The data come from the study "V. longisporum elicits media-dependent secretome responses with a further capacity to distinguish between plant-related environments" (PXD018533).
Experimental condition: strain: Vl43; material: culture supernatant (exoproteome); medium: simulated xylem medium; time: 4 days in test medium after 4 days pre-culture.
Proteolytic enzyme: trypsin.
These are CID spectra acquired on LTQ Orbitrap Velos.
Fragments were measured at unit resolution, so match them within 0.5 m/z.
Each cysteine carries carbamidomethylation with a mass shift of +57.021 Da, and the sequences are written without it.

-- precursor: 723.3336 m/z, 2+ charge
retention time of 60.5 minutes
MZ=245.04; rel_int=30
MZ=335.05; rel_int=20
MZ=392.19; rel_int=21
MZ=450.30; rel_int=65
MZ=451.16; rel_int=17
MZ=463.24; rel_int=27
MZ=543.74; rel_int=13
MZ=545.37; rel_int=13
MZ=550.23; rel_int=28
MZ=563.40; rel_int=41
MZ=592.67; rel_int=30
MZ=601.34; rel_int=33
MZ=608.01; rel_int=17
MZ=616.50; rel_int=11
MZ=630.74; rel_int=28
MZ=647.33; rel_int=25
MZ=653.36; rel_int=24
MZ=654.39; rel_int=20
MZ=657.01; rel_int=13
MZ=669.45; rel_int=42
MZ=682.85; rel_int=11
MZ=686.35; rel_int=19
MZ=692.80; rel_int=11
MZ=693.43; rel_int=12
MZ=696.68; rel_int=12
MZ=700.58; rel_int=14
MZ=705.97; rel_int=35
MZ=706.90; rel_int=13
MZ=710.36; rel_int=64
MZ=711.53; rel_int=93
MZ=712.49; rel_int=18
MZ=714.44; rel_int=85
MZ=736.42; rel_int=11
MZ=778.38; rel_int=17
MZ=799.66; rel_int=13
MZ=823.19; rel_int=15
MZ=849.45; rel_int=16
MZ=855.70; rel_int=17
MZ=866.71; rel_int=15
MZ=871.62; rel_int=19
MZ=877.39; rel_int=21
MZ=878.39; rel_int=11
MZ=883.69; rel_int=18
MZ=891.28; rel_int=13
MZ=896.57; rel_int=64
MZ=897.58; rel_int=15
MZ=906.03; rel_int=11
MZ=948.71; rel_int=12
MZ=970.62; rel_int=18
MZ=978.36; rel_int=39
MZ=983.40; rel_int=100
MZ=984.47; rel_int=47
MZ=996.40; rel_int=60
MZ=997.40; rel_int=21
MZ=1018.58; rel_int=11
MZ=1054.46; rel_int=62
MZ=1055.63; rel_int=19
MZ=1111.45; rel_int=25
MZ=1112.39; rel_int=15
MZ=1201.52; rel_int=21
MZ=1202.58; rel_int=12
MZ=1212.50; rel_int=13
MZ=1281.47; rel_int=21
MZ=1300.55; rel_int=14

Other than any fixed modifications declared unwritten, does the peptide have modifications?
No modification to report.

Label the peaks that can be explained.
{"y3": 335.05, "y4": 450.30, "y5": 563.40, "y6": 710.36, "y7": 896.57, "y8": 983.40, "y9": 1054.46, "y10": 1201.52, "y10^2": 601.34, "b2": 245.04, "b3": 392.19, "b4": 463.24, "b5": 550.23, "b6": 736.42, "b8": 996.40, "b9": 1111.45, "b10": 1212.50, "b8-H2O": 978.36, "b11-H2O": 1281.47, "p-H2O^2": 714.44, "y4 13C": 451.16, "y7 13C": 897.58, "y8 13C": 984.47, "b8 13C": 997.40, "y9 13C": 1055.63, "b9 13C": 1112.39, "y10 13C": 1202.58}

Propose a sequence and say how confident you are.
DEFASWFLDTSK (confidence 99%)

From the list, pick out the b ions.
b2, b3, b4, b5, b6, b8, b9 and b10.

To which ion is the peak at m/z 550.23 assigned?
That peak, m/z 550.23, is b5: the first 5 residues (DEFAS), charge 1+.